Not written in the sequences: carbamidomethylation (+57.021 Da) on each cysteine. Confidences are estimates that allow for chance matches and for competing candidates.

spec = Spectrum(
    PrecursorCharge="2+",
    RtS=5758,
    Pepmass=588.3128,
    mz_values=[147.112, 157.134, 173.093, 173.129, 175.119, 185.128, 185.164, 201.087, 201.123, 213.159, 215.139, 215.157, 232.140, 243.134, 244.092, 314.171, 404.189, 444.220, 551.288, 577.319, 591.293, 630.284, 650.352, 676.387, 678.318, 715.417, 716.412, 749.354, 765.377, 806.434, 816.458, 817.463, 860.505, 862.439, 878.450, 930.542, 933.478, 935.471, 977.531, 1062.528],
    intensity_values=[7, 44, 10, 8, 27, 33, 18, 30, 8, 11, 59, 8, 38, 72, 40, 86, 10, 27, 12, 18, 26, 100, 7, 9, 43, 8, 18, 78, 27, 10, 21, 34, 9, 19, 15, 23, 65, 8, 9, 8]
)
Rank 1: LEALASFGPDR (0.85)
Formula: C52H82N14O17
Calculated mass: 1174.5982 Da
Bonds covered: 8 of 10
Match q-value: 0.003
Protein: Succinyl-diaminopimelate desuccinylase (dapE, Q6MRF8)
Protein's organism: Bdellovibrio bacteriovorus
Residues the ladder does not order: G8-D10
Annotation:
mz,ion
314.171,b(3)
749.354,y(7)
243.134,b(2)
933.478,y(9)
215.139,a(2)
157.134,int(AL-28)
678.318,y(6)
185.128,int(AL)
201.087,int(EA)
444.220,y(4)
175.119,y(1)
591.293,y(5)
862.439,y(8)
173.093,int(EA-28)
1062.528,y(10)

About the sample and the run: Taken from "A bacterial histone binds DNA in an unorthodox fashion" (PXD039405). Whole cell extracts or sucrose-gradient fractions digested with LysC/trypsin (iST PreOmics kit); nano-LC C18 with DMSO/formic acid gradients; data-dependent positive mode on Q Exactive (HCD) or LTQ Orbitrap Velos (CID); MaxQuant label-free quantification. Conditions of this sample: organism: Bdellovibrio bacteriovorus; material: cells; extract: whole cell extract; method: Q Exactive, HCD, 120 min gradient. Digestion: trypsin. The fragmentation method was HCD.